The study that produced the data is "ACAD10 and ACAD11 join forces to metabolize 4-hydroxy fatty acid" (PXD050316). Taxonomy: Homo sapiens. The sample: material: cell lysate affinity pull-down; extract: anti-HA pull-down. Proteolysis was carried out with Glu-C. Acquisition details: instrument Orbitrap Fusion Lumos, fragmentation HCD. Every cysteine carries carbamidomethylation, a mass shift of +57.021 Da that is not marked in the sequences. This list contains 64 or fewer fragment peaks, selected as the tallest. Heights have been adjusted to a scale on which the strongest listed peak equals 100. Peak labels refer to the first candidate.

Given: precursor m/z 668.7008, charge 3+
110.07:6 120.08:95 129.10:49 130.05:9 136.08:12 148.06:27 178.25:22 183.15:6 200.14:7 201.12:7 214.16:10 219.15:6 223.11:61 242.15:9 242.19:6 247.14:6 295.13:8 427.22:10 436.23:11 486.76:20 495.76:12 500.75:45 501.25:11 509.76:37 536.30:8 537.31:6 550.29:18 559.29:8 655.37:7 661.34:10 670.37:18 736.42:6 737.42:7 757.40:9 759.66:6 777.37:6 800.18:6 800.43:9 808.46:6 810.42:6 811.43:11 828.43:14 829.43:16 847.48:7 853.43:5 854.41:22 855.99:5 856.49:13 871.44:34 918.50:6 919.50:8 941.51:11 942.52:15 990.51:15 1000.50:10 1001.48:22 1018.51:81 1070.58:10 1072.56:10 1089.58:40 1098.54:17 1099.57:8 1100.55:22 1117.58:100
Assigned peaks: Imm-F (120.08), y1 (148.06), b8 (828.43), b9 (941.51), a8 (800.43), y1-H2O (130.05), y2 (295.13), a2 (200.14), b8-H2O (810.42), y6 (736.42), y8-NH3 (918.50)
Putative peptide: NIRQAASSLQQASLKLFE [fairly confident, 90%]
Modified residues: none; Elemental formula: C87H146N26O28; Monoisotopic mass: 2003.0800 Da; Precursor mass error: +0.3 ppm; Intensity explained: 18%; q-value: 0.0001; Source protein: Stress-70 protein, mitochondrial (HSPA9, P38646); Precursor neutral mass: 2003.081 Da; Residues the ladder does not order: N1-S8, Q10-A12, S13-L16